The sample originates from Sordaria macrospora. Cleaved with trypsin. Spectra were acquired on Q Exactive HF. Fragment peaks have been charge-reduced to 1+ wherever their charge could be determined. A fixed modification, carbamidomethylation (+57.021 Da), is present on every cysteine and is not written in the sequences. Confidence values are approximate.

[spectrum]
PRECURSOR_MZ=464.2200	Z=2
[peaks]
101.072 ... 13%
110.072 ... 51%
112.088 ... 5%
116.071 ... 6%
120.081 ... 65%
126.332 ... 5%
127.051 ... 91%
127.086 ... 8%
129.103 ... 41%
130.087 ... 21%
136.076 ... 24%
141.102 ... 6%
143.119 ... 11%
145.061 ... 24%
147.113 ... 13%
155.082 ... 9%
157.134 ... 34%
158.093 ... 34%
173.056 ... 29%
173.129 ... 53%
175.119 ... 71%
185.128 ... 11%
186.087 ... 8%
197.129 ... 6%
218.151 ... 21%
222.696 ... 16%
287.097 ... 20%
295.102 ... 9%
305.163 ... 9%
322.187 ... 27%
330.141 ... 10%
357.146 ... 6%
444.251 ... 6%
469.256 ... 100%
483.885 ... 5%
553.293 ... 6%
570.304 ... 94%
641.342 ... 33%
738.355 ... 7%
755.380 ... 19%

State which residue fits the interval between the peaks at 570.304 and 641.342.
Gap 71.038: alanine (A), residue mass 71.037.

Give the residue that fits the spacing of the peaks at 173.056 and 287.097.
Spacing 114.041 -> asparagine (N), residue mass 114.043.

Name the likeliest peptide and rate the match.
GDNATFFR (99%)

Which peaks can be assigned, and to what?
112.088,immonium R-NH3
120.081,immonium F
145.061,a2
158.093,y1-NH3
173.056,b2
175.119,y1
186.087,internal NA
287.097,b3
305.163,y2-NH3
322.187,y2
469.256,y3
570.304,y4
641.342,y5
738.355,y6-NH3
755.380,y6